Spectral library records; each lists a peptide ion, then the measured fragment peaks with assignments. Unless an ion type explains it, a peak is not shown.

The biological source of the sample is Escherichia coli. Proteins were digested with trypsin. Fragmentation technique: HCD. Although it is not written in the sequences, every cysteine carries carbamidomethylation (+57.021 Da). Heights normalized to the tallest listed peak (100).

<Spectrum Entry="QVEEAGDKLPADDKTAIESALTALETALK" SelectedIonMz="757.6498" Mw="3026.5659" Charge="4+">
<mz>129.102 145.097 147.113 157.134 173.092 185.129 200.139 210.124 211.108 215.139 228.134 241.082 243.133 244.130 259.092 260.197 284.123 286.175 331.234 340.148 397.206 399.150 415.218 432.282 469.192 476.741 527.245 540.231 561.326 674.409 711.293 745.447 826.395 839.391 846.494 952.479 953.457 959.576 970.483 1020.551 1025.995 1029.554 1030.613 1117.651 1246.694 1359.776</mz>
<intensity>36 13 13 10 14 10 39 9 12 8 15 10 9 7 17 12 12 10 13 12 8 9 9 27 17 15 14 9 28 52 20 62 8 18 100 11 36 32 13 9 7 21 14 20 17 8</intensity>
<ann>"y1-H2O" "TA-CO internal" "y1" "AI-CO internal" "TA internal" "AI internal" "a2" "b2-H2O" "b2-NH3" "LT internal" "b2" "EE-H2O internal" "IE internal" "DK internal" "EE internal" "y2" "PAD internal" "TAI internal" "y3" "b3-NH3" "LPAD internal" "PADD internal" "TAIE internal" "y4" "b4-NH3" "b9-H2O^2" "PADDK internal" "b5-NH3" "y5" "y6" "b7-H2O" "y7" "b16-NH3^2" "b8-H2O" "y8" "b9-H2O" "b9-NH3" "y9" "b9" "y20-H2O^2" "b20-H2O^2" "y20^2" "y10" "y11" "y12" "y13"</ann>
</Spectrum>
Confidence in the match: high

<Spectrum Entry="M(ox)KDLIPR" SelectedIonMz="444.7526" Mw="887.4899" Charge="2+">
<mz>158.093 175.119 212.139 255.145 272.171 276.139 371.230 385.254 391.167 412.752 498.343 613.368 741.451</mz>
<intensity>7 45 26 23 34 6 7 17 5 7 64 100 8</intensity>
<ann>"y1-NH3" "y1" "b2-CH4SO" "y2-NH3" "y2" "b2" "y6^2" "y3" "b3" "parent-CH4SO^2" "y4" "y5" "y6"</ann>
</Spectrum>
Confidence in the match: high

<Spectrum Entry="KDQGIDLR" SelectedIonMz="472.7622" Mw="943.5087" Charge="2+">
<mz>158.092 175.119 226.119 227.103 244.093 244.128 271.176 288.202 301.113 342.192 354.178 355.160 386.204 403.230 414.195 464.247 516.314 573.336 639.304 640.291 657.320 683.382 684.369 701.394 799.392 816.422</mz>
<intensity>6 22 10 4 3 5 7 100 5 1 3 1 5 5 2 5 2 16 1 3 13 5 11 27 3 46</intensity>
<ann>"y1-NH3" "y1" "b2-H2O" "b2-NH3" "DQ internal" "b2" "y2-NH3" "y2" "DQG internal" "y6-H2O^2" "b3-H2O" "b3-NH3" "y3-NH3" "y3" "DQGI internal" "parent-NH3^2" "y4" "y5" "b6-H2O" "b6-NH3" "b6" "y6-H2O" "y6-NH3" "y6" "y7-NH3" "y7"</ann>
</Spectrum>
Confidence in the match: high

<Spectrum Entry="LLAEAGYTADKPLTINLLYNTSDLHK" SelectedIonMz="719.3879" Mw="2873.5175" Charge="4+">
<mz>129.102 136.076 155.082 173.092 185.128 199.180 200.139 201.087 227.175 228.134 244.129 251.150 266.160 272.123 284.171 292.130 294.180 298.212 312.192 314.171 329.144 341.219 385.208 393.177 397.255 512.284 539.316 599.316 700.362 796.399 797.384 814.406 959.456 960.446 977.469 1073.522 1079.083 1090.552 1203.635 1317.672 1741.947</mz>
<intensity>16 43 7 21 8 100 8 32 47 11 6 8 12 10 23 5 7 12 5 7 5 7 6 7 14 6 6 13 23 6 9 48 13 12 89 6 7 40 12 17 12</intensity>
<ann>"y1-H2O" "immonium Y" "TA-H2O internal" "TA internal" "LA internal" "a2" "IN-CO internal" "AE internal" "b2" "IN internal" "DK internal" "LH internal" "y2-H2O" "AEA internal" "y2" "AGY internal" "PLT-H2O internal" "b3" "PLT internal" "LAE internal" "AEAG internal" "INL internal" "LAEA internal" "AGYT internal" "y3" "y4" "PLTIN internal" "y5" "y6" "y7-H2O" "y7-NH3" "y7" "y8-H2O" "y8-NH3" "y8" "y9-NH3" "y19^2" "y9" "y10" "y11" "y15"</ann>
</Spectrum>
Confidence in the match: high